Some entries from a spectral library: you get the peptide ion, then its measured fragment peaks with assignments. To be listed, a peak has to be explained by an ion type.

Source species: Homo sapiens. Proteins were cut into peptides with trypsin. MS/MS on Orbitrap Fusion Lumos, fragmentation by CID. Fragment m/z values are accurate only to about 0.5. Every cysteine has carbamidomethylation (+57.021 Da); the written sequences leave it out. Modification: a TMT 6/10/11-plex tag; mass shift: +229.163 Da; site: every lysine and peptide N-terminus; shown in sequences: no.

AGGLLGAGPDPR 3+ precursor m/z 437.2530
175.2 24 y1
242.7 96 y4^2
271.2 94 y5^2
272.2 205 y2
306.7 48 y6^2
335.3 154 y7^2
349.8 230 b6^2
385.3 506 b7^2
391.9 59 y8^2
413.9 999 b8^2
415.3 16 b3
484.3 504 y4
485.3 38 y4+i
519.8 71 b10^2
528.4 125 b4
529.3 10 b4+i
541.3 356 y5
542.3 35 y5+i
612.3 45 y6
641.4 156 b5
642.4 14 b5+i
669.3 82 y7
670.3 11 y7+i
698.5 153 b6
699.4 55 b6+i
769.5 77 b7
826.5 57 b8
Estimated confidence: firm, 99%

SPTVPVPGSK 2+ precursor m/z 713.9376
289.2 45 a1
317.2 185 b1
376.3 42 y1
463.3 30 y2
515.4 129 b3
520.3 19 y3
555.8 41 y9^2
586.4 181 a4
596.4 82 b4-H2O
614.4 602 b4
615.5 12 b4+i
617.4 841 y4
618.4 23 y4+i
704.9 205 precursor-H2O^2
782.5 60 a6
792.5 10 b6-H2O
810.5 324 b6
811.5 16 b6+i
813.5 999 y6
814.5 44 y6+i
912.6 52 y7
1013.6 25 y8
1051.6 25 b9
1110.7 388 y9
1111.6 25 y9+i
Estimated confidence: firm, 99%

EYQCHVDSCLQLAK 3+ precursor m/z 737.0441
376.4 237 y1
447.4 529 y2
448.4 39 y2+i
474.3 274 b5^2
523.8 189 b6^2
560.5 457 y3
561.4 45 y3+i
581.4 433 b7^2
615.8 79 b8-H2O^2
624.8 143 b8^2
633.3 36 b3-NH3
650.4 205 b3
670.5 46 y4-H2O
671.5 101 y4-NH3
688.5 428 y4
689.5 63 y4+i
696.0 318 b9-H2O^2
700.4 37 y10^2
705.0 468 b9^2
761.5 300 b10^2
801.6 186 y5
802.6 39 y5+i
810.4 151 b4
816.4 82 b11-H2O^2
825.5 999 b11^2
873.0 62 b12-H2O^2
882.1 659 b12^2
917.6 291 b13^2
947.4 101 b5
961.6 88 y6
1046.5 65 b6
1048.6 147 y7
1161.5 46 b7
1163.6 220 y8
1164.6 44 y8+i
1262.7 41 y9
Estimated confidence: firm, 99%

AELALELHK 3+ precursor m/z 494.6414
257.2 704 y2^2
307.7 24 b4^2
313.8 501 y3^2
364.3 79 b5^2
369.2 113 y4-H2O^2
376.3 914 y1
377.2 43 y1+i
378.3 95 y4^2
428.7 86 b6^2
430.2 42 b2
434.9 74 y5^2
488.7 349 precursor-H2O^3
513.3 999 y2
514.3 56 y2+i
526.9 49 y7^2
543.3 91 b3
553.9 260 b8^2
614.4 515 b4
615.4 42 b4+i
626.5 241 y3
627.4 19 y3+i
727.5 372 b5
728.4 42 b5+i
755.5 69 y4
856.5 845 b6
857.5 110 b6+i
969.5 447 b7
970.6 60 b7+i
Estimated confidence: firm, 99%